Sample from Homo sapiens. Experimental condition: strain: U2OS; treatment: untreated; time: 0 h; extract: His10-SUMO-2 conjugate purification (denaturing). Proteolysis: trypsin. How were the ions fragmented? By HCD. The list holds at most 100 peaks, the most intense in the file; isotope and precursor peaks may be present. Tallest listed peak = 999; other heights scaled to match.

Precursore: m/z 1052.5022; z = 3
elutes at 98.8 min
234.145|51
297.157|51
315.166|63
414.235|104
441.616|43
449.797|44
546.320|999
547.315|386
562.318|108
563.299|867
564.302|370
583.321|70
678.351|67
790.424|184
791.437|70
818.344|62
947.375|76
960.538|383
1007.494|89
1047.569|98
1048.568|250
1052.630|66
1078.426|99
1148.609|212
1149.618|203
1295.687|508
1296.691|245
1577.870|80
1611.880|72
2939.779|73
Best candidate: TTDEELEEMLESGN(deam)PAIFTSGIIDSQISK (confidence 0.50) or TTDEELEEMLESGNPAIFTSGIIDSQISK via the M+1 peak (confidence 0.40)
Deamidation and a 13C precursor both add about 1 Da.
Interpreted peaks under the best match: 234.145 y2; 562.318 y5; 790.424 y7; 960.538 y9; 1047.569 y10; 1148.609 y11; 1295.687 y12; 818.344 b7; 947.375 b8; 1078.426 b9; 1149.618 y11+i; 1296.691 y12+i